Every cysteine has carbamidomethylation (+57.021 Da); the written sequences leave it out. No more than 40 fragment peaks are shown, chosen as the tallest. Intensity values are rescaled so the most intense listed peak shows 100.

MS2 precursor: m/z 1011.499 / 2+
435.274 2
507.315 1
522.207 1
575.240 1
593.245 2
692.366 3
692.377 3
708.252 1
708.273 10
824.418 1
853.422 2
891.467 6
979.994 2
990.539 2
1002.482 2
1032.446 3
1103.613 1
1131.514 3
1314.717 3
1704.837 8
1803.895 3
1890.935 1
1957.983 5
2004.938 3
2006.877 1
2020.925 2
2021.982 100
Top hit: MSVGM(+15.99)ADPNLVAQGEALFR - 0.99
Modified residues: oxidation on M5; Chemical formula: C86H140N24O28S2; Calculated mass: 2020.9710 Da; Explained intensity: 88%; Cleavages seen: 12 of 18; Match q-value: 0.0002
Labelled peaks: 2021.98 = p, 708.27 = b7, 1704.84 = y16, 891.47 = y8, 1314.72 = y12, 1131.51 = b11, 692.38 = y6, 1803.90 = y17, 1032.45 = b10, 593.25 = b6, 435.27 = y3, 1002.48 = p-H2O²⁺, 990.54 = y9, 1890.94 = y18, 824.42 = y15²⁺, 1103.61 = y10, 522.21 = b5, 575.24 = b6-H2O

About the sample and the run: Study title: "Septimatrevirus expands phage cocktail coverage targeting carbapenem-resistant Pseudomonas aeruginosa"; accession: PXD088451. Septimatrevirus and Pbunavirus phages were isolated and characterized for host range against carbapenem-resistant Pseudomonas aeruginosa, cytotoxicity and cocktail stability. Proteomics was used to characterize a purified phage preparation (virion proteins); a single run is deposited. For digestion, trypsin was used. Instrument | timsTOF HT.